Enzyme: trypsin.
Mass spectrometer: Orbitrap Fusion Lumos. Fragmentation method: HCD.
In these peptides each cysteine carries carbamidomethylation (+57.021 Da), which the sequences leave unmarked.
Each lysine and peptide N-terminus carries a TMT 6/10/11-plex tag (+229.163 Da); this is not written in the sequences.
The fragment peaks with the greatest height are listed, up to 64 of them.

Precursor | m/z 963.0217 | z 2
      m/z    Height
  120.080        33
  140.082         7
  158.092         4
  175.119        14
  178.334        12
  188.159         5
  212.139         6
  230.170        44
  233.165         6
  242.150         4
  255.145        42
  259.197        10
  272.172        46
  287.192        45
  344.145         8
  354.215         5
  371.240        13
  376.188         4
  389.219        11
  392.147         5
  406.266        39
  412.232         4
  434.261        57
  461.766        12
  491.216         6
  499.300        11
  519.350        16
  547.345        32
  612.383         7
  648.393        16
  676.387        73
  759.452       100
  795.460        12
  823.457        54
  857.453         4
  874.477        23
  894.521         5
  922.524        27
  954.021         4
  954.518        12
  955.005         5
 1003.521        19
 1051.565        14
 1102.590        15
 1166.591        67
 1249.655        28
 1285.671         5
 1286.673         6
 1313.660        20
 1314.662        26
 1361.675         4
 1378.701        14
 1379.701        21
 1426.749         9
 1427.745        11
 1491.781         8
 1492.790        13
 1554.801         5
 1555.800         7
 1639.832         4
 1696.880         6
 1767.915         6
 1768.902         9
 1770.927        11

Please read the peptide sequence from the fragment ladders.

The precursor is at m/z 963.0217, its charge is 2+, and its neutral mass is 1924.029 Da.

y series, read from the C-terminus, starting from water plus a proton (19.018):
y1 175.119: +156.101 = R
y2 272.172: +97.053 = P
y3 371.240: +99.068 = V
y4 499.300: +128.060 = Q
y5 612.383: +113.083 = L/I
y6 759.452: +147.069 = F
y7 874.477: +115.025 = D
y8 1003.521: +129.044 = E
y9 1102.590: +99.069 = V
y10 1249.655: +147.065 = F
y11 1378.701: +129.046 = E
y12 1491.781: +113.080 = L/I
From the final y ion to the whole peptide (MH+): 433.26 = tentatively F + G, after taking off the terminal +229.16, order unknown

b ladder (N-terminus first), start = proton (1.007):
b1 287.192: +286.185 = G with the terminal +229.16
b2 434.261: +147.069 = F
b3 547.345: +113.084 = L/I
b4 676.387: +129.042 = E
b5 823.457: +147.070 = F
b6 922.524: +99.067 = V
b7 1051.565: +129.041 = E
b8 1166.591: +115.026 = D
b9 1313.660: +147.069 = F
b10 1426.749: +113.089 = L/I
b11 1554.801: +128.052 = Q
Delta mass, final b ion to full peptide (MH+ minus water): 352.22 = a gap, not read here

The peptide in the match is GFLEFVEDFIQVPR, at 1924.030 Da by calculation. The steps do not tell L from I, so the letters chosen there are not shown by the ladders.

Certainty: 0.99
Ion assignments: y6 759.452, b4 676.387, b8 1166.591, b2 434.261, b5 823.457, y2 272.172, b1 287.192, whole tag 230.170, y2-17 255.145, a2 406.266, immonium F 120.080, b3 547.345, y10 1249.655, b6 922.524, b9 isotope 1314.662, y7 874.477, y11 isotope 1379.701, b9 1313.660, y8 1003.521, a3 519.350, a4 648.393, y9 1102.590, b7 1051.565, y1 175.119, y11 1378.701, y3 371.240, y12 isotope 1492.790, a5 795.460, p-17^2 954.518, b10 isotope 1427.745, int(FIQ) 389.219, y4 499.300, a1 259.197, b10 1426.749, y12 1491.781, int(VED) 344.145, b11 isotope 1555.800, y5 612.383, int(FVED) 491.216, a9 isotope 1286.673, b11 1554.801, a9 1285.671, int(EDF) 392.147, y3-17 354.215, int(EFV) 376.188, int(IQ) 242.150, y7-17 857.453, y1-17 158.092, p-18^2 954.021, y11-17 1361.675